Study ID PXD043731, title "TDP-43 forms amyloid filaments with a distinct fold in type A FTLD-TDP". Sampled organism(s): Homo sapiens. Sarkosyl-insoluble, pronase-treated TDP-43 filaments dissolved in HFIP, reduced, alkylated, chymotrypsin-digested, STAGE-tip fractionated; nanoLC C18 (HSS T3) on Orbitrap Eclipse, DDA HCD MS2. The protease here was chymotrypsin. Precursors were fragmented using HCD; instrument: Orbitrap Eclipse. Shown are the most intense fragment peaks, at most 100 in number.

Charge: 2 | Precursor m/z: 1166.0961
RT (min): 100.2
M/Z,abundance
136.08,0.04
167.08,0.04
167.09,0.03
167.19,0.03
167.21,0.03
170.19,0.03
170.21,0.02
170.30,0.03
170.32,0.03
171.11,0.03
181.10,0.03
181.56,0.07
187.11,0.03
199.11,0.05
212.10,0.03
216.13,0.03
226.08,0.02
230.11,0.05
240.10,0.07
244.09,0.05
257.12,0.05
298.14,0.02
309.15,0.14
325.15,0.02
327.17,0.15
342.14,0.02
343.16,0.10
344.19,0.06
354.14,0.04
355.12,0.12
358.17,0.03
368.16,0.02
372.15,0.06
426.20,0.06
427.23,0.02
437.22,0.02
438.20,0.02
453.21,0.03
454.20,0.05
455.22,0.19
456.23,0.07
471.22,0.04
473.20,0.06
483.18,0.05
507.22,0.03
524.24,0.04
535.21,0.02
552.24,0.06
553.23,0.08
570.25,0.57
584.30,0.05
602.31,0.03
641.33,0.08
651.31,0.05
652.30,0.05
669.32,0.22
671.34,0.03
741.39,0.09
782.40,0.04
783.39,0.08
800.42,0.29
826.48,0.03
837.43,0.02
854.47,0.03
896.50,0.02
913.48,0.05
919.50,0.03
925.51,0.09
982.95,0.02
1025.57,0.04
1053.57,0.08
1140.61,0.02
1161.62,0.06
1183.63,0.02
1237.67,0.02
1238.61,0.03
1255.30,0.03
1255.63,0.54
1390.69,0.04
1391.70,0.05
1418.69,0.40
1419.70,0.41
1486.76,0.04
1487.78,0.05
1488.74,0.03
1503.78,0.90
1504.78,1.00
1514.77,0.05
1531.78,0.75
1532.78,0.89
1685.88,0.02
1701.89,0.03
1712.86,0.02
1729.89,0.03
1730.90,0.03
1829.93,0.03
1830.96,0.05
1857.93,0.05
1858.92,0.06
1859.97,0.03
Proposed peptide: LNDLERIAQSDYIPTQQDVL
ID confidence: 0.99
Mods: none
Calculated monoisotopic mass: 2330.1754 Da
Error: +1.0 ppm
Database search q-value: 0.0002
Assignments:
- Y immonium, 136.08
- internal PTQ-H2O, 309.15
- b3-H2O, 325.15
- internal PTQ, 327.17
- b3, 343.16
- internal TQQ, 358.17
- internal QQD, 372.15
- internal PTQQ, 455.22
- internal QQDV, 471.22
- internal TQQD, 473.20
- internal PTQQD, 570.25
- y5-H2O, 584.30
- y5, 602.31
- internal PTQQDV, 669.32
- b6, 741.39
- y7-H2O, 782.40
- y7-NH3, 783.39
- y7, 800.42
- a7, 826.48
- b7-NH3, 837.43
- b7, 854.47
- y8, 913.48
- b8, 925.51
- a9, 1025.57
- b9, 1053.57
- b10, 1140.61
- b11-NH3, 1238.61
- b11, 1255.63
- a12, 1390.69
- a12 isotope, 1391.70
- b12, 1418.69
- b12 isotope, 1419.70
- a13, 1503.78
- a13 isotope, 1504.78
- b13-NH3, 1514.77
- b13, 1531.78
- b13 isotope, 1532.78
- b15-NH3, 1712.86
- b15, 1729.89
- b15 isotope, 1730.90
- a16, 1829.93
- b16, 1857.93
- y16-NH3, 1858.92